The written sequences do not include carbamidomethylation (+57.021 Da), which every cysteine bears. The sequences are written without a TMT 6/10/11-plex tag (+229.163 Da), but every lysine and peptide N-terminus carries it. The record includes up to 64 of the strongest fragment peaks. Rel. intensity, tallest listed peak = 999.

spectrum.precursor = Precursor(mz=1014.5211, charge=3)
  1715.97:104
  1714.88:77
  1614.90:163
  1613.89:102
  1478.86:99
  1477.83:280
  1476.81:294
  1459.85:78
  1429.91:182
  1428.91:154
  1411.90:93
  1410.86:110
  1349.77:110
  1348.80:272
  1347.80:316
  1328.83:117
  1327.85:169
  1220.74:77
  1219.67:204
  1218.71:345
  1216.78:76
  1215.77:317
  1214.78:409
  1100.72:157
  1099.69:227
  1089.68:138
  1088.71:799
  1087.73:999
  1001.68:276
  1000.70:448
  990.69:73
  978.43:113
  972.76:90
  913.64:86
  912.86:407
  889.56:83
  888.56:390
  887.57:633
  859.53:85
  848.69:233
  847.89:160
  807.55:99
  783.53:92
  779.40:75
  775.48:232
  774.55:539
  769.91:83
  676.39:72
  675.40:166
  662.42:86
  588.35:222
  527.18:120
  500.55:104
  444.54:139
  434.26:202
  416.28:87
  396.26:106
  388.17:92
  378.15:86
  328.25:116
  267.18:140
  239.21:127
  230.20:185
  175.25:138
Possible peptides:
* WGDSVLLVDLTHEEMPQSIVEATSR, 0.99
Formula: C130[13C]4H214N33[15N]O44S | Monoisotopic mass: 3040.5378 Da | Mass error: +1.2 ppm | Intensity explained: 79% | Backbone bonds with an ion: 18 of 24 | From protein: Large ribosomal subunit protein uL4m (MRPL4, Q9BYD3) | Position in protein: 212-236 | Protein's organism: Homo sapiens | Precursor neutral mass: 3040.541 Da
Interpreted peaks:
  175.25 y1
  434.26 y4
  662.42 y6
  775.48 y7
  990.69 y9
  1087.73 y10
  1218.71 y11
  1347.80 y12
  1476.81 y13
  1613.89 y14
  807.55 y14++
  1714.88 y15
  588.35 b3
  675.40 b4
  774.55 b5
  887.57 b6
  444.54 b6++
  1000.70 b7
  1099.69 b8
  1214.78 b9
  1327.85 b10
  1428.91 b11
  783.53 b12++
  847.89 b13++
  912.86 b14++
  978.43 b15++
  1459.85 y13-NH3
  1410.86 b11-H2O
  859.53 a6
  416.28 b1 or y4-H2O
  676.39 b4 13C
  888.56 b6 13C
  1001.68 b7 13C
  1088.71 y10 13C
  1100.72 b8 13C
  1215.77 b9 13C
  1219.67 y11 13C
  1328.83 b10 13C
  1348.80 y12 13C
  1411.90 b11-H2O 13C
  1477.83 y13 13C

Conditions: The sample was sourced from Homo sapiens. Digested with trypsin. Spectra from Orbitrap Fusion, fragmentation method HCD. Fragment m/z values are accurate only to about 0.5.